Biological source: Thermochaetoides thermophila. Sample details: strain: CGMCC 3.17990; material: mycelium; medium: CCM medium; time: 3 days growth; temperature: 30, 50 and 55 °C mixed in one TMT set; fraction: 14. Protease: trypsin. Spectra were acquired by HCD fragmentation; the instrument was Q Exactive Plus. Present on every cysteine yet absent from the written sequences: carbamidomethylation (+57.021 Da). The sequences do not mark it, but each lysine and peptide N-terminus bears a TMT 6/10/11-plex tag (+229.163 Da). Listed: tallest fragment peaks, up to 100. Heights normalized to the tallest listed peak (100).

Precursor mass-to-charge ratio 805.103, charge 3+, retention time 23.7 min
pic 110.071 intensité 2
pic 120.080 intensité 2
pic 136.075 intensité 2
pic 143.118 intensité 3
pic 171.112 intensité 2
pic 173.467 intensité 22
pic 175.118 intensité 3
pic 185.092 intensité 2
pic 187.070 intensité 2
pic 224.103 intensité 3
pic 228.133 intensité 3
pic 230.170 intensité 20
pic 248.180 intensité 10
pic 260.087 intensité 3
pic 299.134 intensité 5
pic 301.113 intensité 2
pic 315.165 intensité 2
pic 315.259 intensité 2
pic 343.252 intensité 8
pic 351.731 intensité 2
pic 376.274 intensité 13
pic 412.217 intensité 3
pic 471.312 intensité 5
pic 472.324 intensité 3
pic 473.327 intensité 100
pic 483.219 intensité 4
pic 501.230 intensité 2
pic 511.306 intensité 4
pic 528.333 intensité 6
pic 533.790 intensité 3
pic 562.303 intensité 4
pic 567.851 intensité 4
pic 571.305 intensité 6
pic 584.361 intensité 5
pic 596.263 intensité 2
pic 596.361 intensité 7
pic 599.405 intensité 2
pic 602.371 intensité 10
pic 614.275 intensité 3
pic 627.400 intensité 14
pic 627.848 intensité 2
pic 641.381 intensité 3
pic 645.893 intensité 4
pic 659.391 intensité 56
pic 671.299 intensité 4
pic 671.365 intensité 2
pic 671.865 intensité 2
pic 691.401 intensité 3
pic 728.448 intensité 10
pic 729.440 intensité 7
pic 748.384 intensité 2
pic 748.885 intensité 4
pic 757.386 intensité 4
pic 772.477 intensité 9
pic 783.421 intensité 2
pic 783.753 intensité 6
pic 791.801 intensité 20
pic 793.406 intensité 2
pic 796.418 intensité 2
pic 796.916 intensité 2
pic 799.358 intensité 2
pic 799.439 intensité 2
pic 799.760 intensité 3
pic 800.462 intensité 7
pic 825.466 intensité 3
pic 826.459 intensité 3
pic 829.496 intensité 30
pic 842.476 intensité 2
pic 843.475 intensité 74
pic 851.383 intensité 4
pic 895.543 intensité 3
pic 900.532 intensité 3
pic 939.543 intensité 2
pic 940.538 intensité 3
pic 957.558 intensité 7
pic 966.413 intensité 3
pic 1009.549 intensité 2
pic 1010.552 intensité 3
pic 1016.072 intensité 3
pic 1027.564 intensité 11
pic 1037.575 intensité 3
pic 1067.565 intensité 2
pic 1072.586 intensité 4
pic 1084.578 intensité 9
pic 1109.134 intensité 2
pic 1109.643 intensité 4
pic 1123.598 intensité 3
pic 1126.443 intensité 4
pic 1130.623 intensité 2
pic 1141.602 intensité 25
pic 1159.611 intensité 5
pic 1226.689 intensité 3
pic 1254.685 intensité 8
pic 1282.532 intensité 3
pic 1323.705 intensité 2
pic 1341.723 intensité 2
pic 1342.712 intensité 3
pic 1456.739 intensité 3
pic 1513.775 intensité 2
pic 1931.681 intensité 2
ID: LQGVTN[+0.9840]PSGGLSDGAGLGEPK
Reliability: 0.99
Chemical formula: C98[13C]8H175N25[15N]2O36 | Calculated monoisotopic mass: 2412.2902 Da | Share of listed intensity explained: 71% | Backbone bonds with an ion: 19 of 20 | Protein: Glucoamylase (CTHT_0002240, G0RZA2) | Species: Chaetomium thermophilum | Measured neutral mass: 2412.287 Da | Residues whose order the peaks leave open: P7-S8
Fragment ions:
int. GL-CO: 143.118
int. GL: 171.112
int. PS: 185.092
int. GE: 187.070
int. GGL: 228.133
tag ion: 230.170
int. SDG: 260.087
int. PSGG: 299.134
int. DGAG: 301.113
int. SGGL: 315.165
a1: 315.259
b1: 343.252
y1: 376.274
int. PSGGL: 412.217
b2: 471.312
y2: 473.327
b3-NH3: 511.306
b3: 528.333
y10-H2O^2+: 571.305
y3-H2O: 584.361
a4: 599.405
y3: 602.371
b4: 627.400
y11-H2O^2+: 627.848
y4-H2O: 641.381
y4: 659.391
b5: 728.448
y5: 772.477
b6-H2O: 825.466
y6: 829.496
b6: 843.475
y7: 900.532
y8-H2O: 939.543
y8: 957.558
b8-H2O: 1009.549
b8-H2O iso1: 1010.552
b8: 1027.564
y9: 1072.586
b9: 1084.578
b10-H2O: 1123.598
b10: 1141.602
y10: 1159.611
a11: 1226.689
b11: 1254.685
b12-H2O: 1323.705
b12: 1341.723
b13: 1456.739
b14: 1513.775